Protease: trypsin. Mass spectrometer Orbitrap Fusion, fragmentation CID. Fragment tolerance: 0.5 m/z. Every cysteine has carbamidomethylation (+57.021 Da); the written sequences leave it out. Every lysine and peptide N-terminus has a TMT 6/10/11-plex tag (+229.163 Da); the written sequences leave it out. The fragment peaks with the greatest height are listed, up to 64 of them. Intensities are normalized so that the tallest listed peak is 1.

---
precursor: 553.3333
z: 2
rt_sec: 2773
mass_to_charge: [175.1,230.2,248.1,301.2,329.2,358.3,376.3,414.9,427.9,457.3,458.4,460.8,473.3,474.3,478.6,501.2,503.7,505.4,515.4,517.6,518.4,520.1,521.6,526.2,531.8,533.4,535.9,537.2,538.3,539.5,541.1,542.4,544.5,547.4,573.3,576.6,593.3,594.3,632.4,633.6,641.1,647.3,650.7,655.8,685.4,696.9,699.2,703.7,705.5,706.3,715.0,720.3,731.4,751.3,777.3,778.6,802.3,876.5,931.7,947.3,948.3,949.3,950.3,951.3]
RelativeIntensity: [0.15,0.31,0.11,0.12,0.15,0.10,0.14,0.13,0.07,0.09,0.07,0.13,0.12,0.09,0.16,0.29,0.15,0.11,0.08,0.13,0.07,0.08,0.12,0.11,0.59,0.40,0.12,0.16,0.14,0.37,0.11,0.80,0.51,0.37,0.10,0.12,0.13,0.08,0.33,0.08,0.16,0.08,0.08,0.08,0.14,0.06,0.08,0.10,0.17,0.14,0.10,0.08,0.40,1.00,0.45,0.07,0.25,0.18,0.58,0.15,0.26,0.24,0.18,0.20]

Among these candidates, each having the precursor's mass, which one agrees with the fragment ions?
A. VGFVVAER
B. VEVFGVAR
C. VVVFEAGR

Option: A; peptide: VGFVVAER.

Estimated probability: 99%
Identified fragments: 931.7 (b7); 544.5 (precursor-H2O++); 777.3 (y7); 731.4 (b5); 533.4 (b3); 632.4 (b4); 802.3 (b6); 175.1 (y1); 329.2 (b1); 301.2 (a1); 505.4 (a3); 358.3 (a2); 573.3 (y5); 720.3 (y6); 515.4 (b3-H2O); 633.6 (b4 isotope)